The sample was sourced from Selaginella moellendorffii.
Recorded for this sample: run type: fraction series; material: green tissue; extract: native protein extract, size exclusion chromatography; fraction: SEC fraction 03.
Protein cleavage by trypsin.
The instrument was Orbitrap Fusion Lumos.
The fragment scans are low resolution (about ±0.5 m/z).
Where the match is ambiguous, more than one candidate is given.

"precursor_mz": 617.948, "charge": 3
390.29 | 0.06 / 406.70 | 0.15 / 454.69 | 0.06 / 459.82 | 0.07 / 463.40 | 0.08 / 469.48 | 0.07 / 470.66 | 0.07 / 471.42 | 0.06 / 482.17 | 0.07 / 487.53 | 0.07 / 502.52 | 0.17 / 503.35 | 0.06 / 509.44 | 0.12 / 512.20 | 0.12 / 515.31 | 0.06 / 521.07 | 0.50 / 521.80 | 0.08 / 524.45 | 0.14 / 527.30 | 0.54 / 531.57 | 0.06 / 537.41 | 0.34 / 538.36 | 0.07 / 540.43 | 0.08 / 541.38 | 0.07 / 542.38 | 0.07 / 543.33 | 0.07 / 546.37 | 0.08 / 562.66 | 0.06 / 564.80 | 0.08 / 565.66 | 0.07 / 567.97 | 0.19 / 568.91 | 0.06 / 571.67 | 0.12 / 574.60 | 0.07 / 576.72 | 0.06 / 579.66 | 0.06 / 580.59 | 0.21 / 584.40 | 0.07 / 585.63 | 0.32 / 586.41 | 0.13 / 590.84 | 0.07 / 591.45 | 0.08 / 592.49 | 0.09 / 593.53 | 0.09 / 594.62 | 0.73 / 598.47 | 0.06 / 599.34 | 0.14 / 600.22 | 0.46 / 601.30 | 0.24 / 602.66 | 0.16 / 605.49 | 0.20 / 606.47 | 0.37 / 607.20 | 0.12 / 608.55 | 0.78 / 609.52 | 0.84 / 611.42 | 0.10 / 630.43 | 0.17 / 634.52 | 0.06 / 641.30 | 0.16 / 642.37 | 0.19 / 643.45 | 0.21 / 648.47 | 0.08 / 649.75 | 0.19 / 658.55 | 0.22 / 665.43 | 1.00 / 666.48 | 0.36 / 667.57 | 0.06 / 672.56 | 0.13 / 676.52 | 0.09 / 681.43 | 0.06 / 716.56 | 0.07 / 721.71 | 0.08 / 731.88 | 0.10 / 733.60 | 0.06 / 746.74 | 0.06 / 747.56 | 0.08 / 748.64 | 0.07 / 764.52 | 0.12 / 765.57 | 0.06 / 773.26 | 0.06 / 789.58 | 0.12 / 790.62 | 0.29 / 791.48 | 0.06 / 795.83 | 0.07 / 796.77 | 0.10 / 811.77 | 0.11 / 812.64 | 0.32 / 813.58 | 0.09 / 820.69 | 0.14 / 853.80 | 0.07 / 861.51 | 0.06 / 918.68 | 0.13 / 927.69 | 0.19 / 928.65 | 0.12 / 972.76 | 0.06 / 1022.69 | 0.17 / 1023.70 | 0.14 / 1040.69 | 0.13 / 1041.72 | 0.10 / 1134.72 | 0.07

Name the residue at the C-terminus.
That is lysine (K).

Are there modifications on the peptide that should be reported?
No modifications to list.

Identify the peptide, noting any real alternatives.
EGHPVQYNDFGAFQDK
Match probability: 0.99

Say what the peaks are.
665.43: y6
608.55: y5
594.62: b10^2+
521.07: b9^2+
666.48: y6 13C
537.41: y4
585.63: b10-18^2+
812.64: y7
927.69: y8
502.52: b5-18
630.43: b6-18
1040.69: b9
928.65: y8 13C
811.77: b7
731.88: b13^2+
813.58: y7 13C
463.40: b8^2+
538.36: y4 13C
716.56: y12^2+
390.29: y3
503.35: b5-18 13C